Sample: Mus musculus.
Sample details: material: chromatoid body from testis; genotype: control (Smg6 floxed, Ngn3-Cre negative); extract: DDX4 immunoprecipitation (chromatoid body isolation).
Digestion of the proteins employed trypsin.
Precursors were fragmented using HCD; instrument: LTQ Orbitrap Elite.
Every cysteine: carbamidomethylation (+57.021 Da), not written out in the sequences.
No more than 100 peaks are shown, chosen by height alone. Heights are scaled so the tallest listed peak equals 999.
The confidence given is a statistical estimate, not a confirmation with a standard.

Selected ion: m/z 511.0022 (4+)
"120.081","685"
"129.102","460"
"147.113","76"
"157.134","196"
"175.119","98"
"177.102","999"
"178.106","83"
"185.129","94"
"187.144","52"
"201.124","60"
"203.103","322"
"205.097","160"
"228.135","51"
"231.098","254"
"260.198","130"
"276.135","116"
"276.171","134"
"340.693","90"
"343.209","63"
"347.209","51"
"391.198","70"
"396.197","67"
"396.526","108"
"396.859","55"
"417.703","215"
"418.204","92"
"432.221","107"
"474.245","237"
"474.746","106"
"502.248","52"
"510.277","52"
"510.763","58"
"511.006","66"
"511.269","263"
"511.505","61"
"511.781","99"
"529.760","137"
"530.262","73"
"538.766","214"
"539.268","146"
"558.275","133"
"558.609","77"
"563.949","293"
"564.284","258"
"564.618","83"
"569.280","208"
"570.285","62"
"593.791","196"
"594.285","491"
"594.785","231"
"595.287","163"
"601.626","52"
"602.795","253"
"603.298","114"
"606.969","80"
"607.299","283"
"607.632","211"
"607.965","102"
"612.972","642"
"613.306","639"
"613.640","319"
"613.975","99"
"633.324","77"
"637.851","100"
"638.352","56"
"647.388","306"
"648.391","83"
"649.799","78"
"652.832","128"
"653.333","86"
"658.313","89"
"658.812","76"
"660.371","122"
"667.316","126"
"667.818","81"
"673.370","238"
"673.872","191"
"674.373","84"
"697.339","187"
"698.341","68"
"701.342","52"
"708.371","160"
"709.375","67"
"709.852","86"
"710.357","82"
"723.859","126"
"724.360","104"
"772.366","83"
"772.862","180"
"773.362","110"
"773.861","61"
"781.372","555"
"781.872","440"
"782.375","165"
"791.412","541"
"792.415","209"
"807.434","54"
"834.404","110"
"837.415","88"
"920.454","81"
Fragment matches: {"175.12": "y1", "432.22": "y3", "569.28": "y4", "697.34": "y5", "834.40": "y6", "417.70": "y6++", "474.25": "y7++", "538.77": "y8++", "602.80": "y9++", "667.32": "y10++", "723.86": "y11++", "781.37": "y12++", "563.95": "y13+++", "612.97": "y14+++", "205.10": "b2", "708.37": "b6", "837.42": "b7", "276.14": "y4-H2O++", "529.76": "y8-H2O++", "593.79": "y9-H2O++", "594.29": "y9-NH3++", "658.31": "y10-H2O++", "772.37": "y12-H2O++", "772.86": "y12-NH3++", "177.10": "a2", "511.01": "precursor++++", "276.17": "int. FK", "391.20": "int. FKD", "120.08": "immonium F", "178.11": "a2 iso1", "418.20": "y6++ iso1", "474.75": "y7++ iso1", "530.26": "y8-H2O++ iso1", "539.27": "y8++ iso1", "564.28": "y13+++ iso1", "564.62": "y13+++ iso2", "570.29": "y4 iso1", "594.79": "y9-NH3++ iso1", "595.29": "y9-NH3++ iso2", "603.30": "y9++ iso1", "613.31": "y14+++ iso1", "613.64": "y14+++ iso2", "613.98": "y14+++ iso3", "658.81": "y10-H2O++ iso1", "667.82": "y10++ iso1", "698.34": "y5 iso1", "709.38": "b6 iso1", "724.36": "y11++ iso1", "773.36": "y12-NH3++ iso1", "773.86": "y12-NH3++ iso2", "781.87": "y12++ iso1", "782.38": "y12++ iso2"}
Best candidate: GFFKDLEQELHQHQER (very high)
Modified residues: none
From protein: Leucine-rich repeat-containing protein 46 (Lrrc46, Q9DAP0)
Organism: Mus musculus
Neutral mass: 2039.980 Da
Residues whose order the peaks leave open: G1-F2, Q14-E15